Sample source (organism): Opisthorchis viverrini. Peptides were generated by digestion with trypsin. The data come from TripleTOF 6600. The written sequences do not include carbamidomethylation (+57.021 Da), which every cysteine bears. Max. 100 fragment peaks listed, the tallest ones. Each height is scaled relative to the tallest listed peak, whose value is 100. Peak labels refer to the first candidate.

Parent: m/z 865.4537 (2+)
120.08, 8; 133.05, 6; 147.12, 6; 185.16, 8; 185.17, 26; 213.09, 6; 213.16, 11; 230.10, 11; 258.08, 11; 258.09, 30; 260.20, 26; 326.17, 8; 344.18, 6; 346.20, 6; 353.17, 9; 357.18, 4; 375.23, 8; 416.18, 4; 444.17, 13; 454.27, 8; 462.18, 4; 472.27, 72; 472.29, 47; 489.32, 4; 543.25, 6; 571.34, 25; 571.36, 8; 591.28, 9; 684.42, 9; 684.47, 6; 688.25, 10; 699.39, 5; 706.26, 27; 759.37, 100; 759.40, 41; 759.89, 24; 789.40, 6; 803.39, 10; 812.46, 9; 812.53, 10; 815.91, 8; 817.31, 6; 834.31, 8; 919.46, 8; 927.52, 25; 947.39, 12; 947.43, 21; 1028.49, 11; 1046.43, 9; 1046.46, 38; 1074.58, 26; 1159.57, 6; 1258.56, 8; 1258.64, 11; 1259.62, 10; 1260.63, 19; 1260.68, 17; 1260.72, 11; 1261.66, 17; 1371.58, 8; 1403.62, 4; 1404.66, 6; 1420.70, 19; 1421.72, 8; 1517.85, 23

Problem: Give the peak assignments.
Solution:
* 260.20 = y2
* 375.23 = y3
* 472.27 = y4
* 571.34 = y5
* 684.42 = y6
* 927.52 = y8
* 1074.58 = y9
* 1260.68 = y10
* 1420.70 = y11
* 759.37 = y12^2+
* 815.91 = y13^2+
* 213.16 = b2
* 803.39 = b6
* 1046.46 = b8
* 1159.57 = b9
* 1258.64 = b10
* 454.27 = y4-H2O
* 213.09 = internal PD
* 230.10 = internal PC-CO
* 258.09 = internal PC
* 326.17 = internal PDI
* 444.17 = internal PCW
* 706.26 = internal PCWFD
* 120.08 = F immonium

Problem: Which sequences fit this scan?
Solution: VLPCWFDQIVPDIK
Probability correct: 0.99
Runners-up: none close

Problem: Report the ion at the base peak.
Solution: m/z 759.37 represents y12^2+, namely the last 12 residues (PCWFDQIVPDIK), charge 2+.

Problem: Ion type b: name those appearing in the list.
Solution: b2, b6, b8, b9 and b10.